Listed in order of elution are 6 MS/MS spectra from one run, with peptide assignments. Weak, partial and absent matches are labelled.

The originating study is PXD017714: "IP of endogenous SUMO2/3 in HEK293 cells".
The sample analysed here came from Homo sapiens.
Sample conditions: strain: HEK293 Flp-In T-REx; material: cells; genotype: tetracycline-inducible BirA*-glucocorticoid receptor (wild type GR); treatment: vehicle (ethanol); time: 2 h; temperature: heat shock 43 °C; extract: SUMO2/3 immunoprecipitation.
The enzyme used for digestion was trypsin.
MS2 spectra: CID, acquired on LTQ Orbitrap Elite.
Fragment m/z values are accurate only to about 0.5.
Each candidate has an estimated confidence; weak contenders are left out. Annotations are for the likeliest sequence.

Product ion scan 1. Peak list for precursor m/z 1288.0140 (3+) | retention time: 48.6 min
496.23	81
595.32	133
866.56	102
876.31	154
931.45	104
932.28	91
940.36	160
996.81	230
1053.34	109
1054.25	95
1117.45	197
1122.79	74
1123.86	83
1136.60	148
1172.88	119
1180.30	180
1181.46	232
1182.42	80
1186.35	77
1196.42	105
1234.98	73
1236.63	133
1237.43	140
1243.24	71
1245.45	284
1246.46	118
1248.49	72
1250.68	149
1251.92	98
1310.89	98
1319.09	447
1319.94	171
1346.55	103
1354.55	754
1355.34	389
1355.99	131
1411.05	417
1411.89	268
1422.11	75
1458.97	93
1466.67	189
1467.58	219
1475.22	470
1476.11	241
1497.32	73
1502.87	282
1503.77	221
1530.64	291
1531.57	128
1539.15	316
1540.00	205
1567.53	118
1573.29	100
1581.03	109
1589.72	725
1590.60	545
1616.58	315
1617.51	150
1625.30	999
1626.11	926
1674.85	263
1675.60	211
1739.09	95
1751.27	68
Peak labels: 866.56 is y7, 1122.79 is y9 +QQ, 1250.68 is y10 +Q, 1181.46 is y19++, 1319.09 is y21++ +FQ, 1411.05 is y23++ +LA, 1475.22 is y24++ +Q, 1539.15 is y25++ +Q, 1589.72 is y26++ +T, 1625.30 is y27++ +A, 1674.85 is y28++ +V, 1739.09 is y29++ +Q, 1567.53 is b26++, 1172.88 is y19-H2O++, 1581.03 is y26-H2O++, 1616.58 is y27-H2O++, 496.23 is b4-H2O, 595.32 is b5-H2O, 1136.60 is b10-H2O, 1354.55 is y22++ or b12-H2O
Candidates, best first:
- EQQQVATQQLAFQQQLLQMQQ[+0.9840]LQQQHLLSLQR [0.20]
- EQQQVATQQLAFQQQLLQ[+0.9840]MQQLQQQHLLSLQR [0.15]
- EQQQVATQQLAFQQQLLQMQ[+0.9840]QLQQQHLLSLQR [0.15]
- EQQQVATQQLAFQQQLLQMQQLQ[+0.9840]QQHLLSLQR [0.05]

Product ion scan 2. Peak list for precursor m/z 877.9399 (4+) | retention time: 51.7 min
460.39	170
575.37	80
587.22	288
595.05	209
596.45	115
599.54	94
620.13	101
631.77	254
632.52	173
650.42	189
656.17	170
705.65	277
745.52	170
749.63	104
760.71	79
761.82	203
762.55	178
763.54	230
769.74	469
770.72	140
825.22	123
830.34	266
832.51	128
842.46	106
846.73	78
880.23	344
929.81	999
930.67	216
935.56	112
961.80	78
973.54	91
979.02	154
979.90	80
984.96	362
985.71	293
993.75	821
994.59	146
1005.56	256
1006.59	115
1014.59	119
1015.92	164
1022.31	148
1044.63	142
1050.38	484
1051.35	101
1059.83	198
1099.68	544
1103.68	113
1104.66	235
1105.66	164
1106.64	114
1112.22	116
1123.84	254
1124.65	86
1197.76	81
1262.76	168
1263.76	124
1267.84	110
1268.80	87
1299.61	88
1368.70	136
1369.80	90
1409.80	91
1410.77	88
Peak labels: 460.39 is y4, 575.37 is y5 +D, 745.52 is y7 +AV, 595.05 is y11++, 880.23 is y16++, 929.81 is y17++ +V, 620.13 is y17+++, 993.75 is y18++ +Q, 1050.38 is y19++ +I, 1123.84 is y20++ +F, 749.63 is y20+++, 973.54 is b9, 1044.63 is b10 +A, 1262.76 is b12 +FA, 1409.80 is b13 +F, 842.46 is y8-H2O, 1099.68 is y30+++ or y10-H2O, 1263.76 is b12 13C, 1410.77 is b13 13C
Candidates, best first:
- VLPAQATEYAFAFIQVPQDDDARTDAVDSVVR selected as M+1 [0.35]
- VLPAQATEYAFAFIQVPQ[+0.9840]DDDARTDAVDSVVR [0.30]
- VLPAQATEYAFAFIQ[+0.9840]VPQDDDARTDAVDSVVR [0.15]

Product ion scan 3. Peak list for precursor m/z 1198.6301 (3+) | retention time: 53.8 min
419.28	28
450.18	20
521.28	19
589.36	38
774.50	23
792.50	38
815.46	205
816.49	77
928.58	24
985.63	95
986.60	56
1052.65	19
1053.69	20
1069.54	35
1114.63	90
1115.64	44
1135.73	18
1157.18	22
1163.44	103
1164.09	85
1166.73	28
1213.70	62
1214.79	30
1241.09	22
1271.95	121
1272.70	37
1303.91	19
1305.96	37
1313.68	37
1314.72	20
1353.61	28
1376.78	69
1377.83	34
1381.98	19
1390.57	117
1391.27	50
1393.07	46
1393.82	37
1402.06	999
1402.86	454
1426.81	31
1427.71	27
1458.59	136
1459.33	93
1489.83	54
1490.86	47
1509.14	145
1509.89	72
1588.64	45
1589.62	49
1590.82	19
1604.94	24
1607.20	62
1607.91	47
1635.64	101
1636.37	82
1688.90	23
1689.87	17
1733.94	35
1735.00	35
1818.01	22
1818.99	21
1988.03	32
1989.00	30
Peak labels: 419.28 is y3 +PFR, 589.36 is y5 +GI, 815.46 is y7 +PE, 928.58 is y8 +L, 985.63 is y9 +G, 1114.63 is y10 +E, 1213.70 is y11 +V, 1376.78 is y12 +Y, 1489.83 is y13 +L, 1402.06 is b13, 1390.57 is b25++, 1636.37 is b30++, 816.49 is y7 13C, 986.60 is y9 13C, 1115.64 is y10 13C, 1214.79 is y11 13C, 1377.83 is y12 13C, 1490.86 is y13 13C
Candidates, best first:
- GLTEAVKVPYPVFESNPEFLYVEGLPEGIPFR [0.90]
Elemental formula: C171H253N37O48; Theoretical neutral mass: 3592.8494 Da; Explained intensity: 47%; Bond coverage: 11 of 31; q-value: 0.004; Residues the ladder does not order: G1-F13, E14-F19, P26-E27, G28-I29, F31-R32

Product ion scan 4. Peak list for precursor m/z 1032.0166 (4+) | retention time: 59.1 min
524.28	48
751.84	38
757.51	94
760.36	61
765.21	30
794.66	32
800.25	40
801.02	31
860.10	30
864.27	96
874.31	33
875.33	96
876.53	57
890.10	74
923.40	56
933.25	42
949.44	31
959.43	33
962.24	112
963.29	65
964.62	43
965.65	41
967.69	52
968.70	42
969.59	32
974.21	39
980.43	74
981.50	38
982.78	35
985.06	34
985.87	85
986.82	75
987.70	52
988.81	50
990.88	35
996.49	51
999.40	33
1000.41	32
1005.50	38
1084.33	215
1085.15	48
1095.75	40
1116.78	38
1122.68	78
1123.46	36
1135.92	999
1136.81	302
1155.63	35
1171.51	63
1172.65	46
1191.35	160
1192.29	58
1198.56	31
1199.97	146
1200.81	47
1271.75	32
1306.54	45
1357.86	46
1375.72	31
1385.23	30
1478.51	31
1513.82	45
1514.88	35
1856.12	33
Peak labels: 524.28 is y4, 949.44 is y8, 890.10 is y16++, 962.24 is y18++ +GS, 1005.50 is y19++ +S, 1135.92 is y21++ +PY, 1199.97 is y22++ +Q, 985.87 is y27+++, 1084.33 is y30+++ +PAQ, 760.36 is b7, 875.33 is b8 +D, 1171.51 is b11 +PAQ, 1513.82 is b14 +WGV, 864.27 is b16++ +N[+0.9840]V, 757.51 is y21+++ or b14++, 1172.65 is b11 13C, 1514.88 is b14 13C
Candidates, best first:
- ALEAFDLDPAQWGVN[+0.9840]VQPYSGSPANLAVYTALLQPHDR [0.35]
- ALEAFDLDPAQWGVNVQ[+0.9840]PYSGSPANLAVYTALLQPHDR [0.25]
- ALEAFDLDPAQWGVNVQPYSGSPANLAVYTALLQPHDR selected as M+1 [0.10]
- ALEAFDLDPAQ[+0.9840]WGVNVQPYSGSPANLAVYTALLQPHDR [0.05]

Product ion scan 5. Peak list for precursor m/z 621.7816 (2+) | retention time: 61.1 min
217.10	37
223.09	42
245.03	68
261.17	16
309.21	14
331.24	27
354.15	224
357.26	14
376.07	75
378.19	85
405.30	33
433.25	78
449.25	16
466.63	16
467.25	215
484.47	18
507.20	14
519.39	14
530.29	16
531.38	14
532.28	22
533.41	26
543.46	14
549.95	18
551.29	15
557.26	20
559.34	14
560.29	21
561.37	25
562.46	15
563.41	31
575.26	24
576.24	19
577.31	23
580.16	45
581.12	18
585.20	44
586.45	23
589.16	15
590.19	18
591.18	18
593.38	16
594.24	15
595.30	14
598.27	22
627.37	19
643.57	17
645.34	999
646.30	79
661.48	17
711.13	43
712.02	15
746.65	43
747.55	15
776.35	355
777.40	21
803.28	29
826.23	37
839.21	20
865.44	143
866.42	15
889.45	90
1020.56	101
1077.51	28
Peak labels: 223.09 is y2 +GF, 354.15 is y3 +M, 467.25 is y4 +L, 598.27 is y5 +M, 865.44 is y8 +PGL, 378.19 is b3 +FDD, 532.28 is b5 +PG, 645.34 is b6 +L, 776.35 is b7 +M, 889.45 is b8 +L, 1020.56 is b9 +M, 245.03 is b2-H2O, 646.30 is b6 13C, 777.40 is b7 13C, 866.42 is y8 13C
Candidates, best first:
- FDDPGLMLMGF [0.99]
Elemental formula: C57H83N11O16S2; Theoretical neutral mass: 1241.5461 Da; Explained intensity: 68%; Bond coverage: 6 of 10; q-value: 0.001; Residues the ladder does not order: F1-D3, P4-G5, G10-F11

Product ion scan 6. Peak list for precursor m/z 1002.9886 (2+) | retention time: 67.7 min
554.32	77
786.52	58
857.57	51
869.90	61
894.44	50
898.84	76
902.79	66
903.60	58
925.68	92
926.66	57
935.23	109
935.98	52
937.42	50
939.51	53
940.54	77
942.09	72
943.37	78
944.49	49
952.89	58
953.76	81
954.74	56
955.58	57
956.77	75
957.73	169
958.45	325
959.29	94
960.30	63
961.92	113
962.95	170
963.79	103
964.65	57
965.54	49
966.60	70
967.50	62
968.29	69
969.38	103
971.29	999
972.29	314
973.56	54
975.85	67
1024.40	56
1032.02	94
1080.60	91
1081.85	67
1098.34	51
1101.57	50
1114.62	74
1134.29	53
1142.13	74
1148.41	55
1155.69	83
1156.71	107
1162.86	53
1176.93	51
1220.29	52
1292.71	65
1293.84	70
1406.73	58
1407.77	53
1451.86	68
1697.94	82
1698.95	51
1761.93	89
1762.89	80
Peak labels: 554.32 is y4, 925.68 is y7 +QQD, 1155.69 is y9 +MV, 1292.71 is y10 +H, 1406.73 is y11 +N, 1080.60 is b10, 1451.86 is b13 +QQD, 1761.93 is b15 +YF, 926.66 is y7 13C, 1407.77 is y11 13C, 1762.89 is b15 13C
Candidates, best first:
- GPLM[+15.9949]ALNHMVQQDYFPK [0.85]
Elemental formula: C90H137N23O25S2; Theoretical neutral mass: 2003.9597 Da; Explained intensity: 14%; Bond coverage: 6 of 16; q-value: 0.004; Residues the ladder does not order: G1-L6, M9-V10, Q11-D13, Y14-F15, P16-K17